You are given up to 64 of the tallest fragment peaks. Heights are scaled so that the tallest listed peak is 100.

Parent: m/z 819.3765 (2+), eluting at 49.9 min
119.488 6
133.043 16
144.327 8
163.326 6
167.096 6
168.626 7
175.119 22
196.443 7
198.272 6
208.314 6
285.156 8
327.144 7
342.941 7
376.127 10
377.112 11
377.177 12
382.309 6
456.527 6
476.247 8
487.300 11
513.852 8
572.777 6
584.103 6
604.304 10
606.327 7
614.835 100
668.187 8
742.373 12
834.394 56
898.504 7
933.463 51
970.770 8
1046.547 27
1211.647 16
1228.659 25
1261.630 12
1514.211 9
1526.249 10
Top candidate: TDC(+57.02)SQLVTEQVSDR (confidence 0.99)
Formula: C64H108N20O28S | Error: +1.3 ppm | Cleavages seen: 8 of 13 | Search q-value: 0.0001 | Species: Sparus aurata | Precursor neutral mass: 1636.738 Da
Marked peaks: 834.394 is y7+; 933.463 is y8+; 1046.547 is y9+; 175.119 is y1+; 133.043 is imm. C(cam); 377.177 is y3+; 1261.630 is y11+; 377.112 is b3+; 604.304 is y5+; 376.127 is int(C(+57.02)SQ); 476.247 is y4+

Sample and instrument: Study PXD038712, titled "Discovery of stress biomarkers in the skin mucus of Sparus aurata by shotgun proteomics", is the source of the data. The sample was obtained from Sparus aurata. Sample conditions: material: skin mucus; treatment: hypoxia. Enzymatic digestion was performed using trypsin. Acquired on Q Exactive.